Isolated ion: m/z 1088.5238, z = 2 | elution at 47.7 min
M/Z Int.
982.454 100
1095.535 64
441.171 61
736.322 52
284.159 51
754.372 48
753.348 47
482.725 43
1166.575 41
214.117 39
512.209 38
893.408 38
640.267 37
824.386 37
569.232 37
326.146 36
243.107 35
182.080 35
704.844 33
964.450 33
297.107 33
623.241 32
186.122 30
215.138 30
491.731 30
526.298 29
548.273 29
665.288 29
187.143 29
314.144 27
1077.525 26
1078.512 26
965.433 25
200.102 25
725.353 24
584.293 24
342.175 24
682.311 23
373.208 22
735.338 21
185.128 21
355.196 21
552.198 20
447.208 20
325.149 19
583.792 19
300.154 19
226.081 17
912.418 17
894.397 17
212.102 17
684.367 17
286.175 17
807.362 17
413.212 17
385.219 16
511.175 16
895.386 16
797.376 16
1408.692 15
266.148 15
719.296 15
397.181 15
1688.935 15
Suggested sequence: APNNDQLASALAQNVSTLADY (99%)
PTMs: none
Molecular formula: C92H146N26O35
Monoisotopic mass: 2175.0444 Da
Mass error: -5.2 ppm
Bonds covered: 10 of 20
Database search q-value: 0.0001
Protein match: Transketolase domain protein (Fjoh_0048, A5FNX7)
Location: 262-282
Protein's organism: Flavobacterium johnsoniae
Explained peaks: y1 182.08, internal-LA 185.13, internal-NV-CO 186.12, internal-TL-CO 187.14, internal-AQ 200.10, internal-PN 212.10, internal-NV 214.12, internal-TL 215.14, internal-QN 243.11, internal-TLA 286.18, y2 297.11, internal-LAD 300.15, internal-AQN 314.14, internal-PNN 326.15, internal-QNV 342.18, internal-STLA 373.21, b4 397.18, internal-AQNV 413.21, internal-PNND 441.17, b5 512.21, internal-PNNDQ 569.23, b6-NH3 623.24, b6 640.27, internal-PNNDQL 682.31, a7 725.35, b7-H2O 735.34, b7-NH3 736.32, b7 753.35, b8-NH3 807.36, b8 824.39, b9-H2O 893.41, b9-NH3 894.40, b10-H2O 964.45, b10-NH3 965.43, b10 982.45, b11-H2O 1077.53, b11-NH3 1078.51, b11 1095.54, b12 1166.58

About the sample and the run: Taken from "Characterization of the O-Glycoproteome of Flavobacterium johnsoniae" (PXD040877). The biological material was derived from Flavobacterium johnsoniae UW101. Experimental condition: strain: UW101; material: soluble fraction; extract: SDS-PAGE gel bands, trypsin digest. The digesting enzyme was trypsin. Instrument used: Orbitrap Fusion Lumos.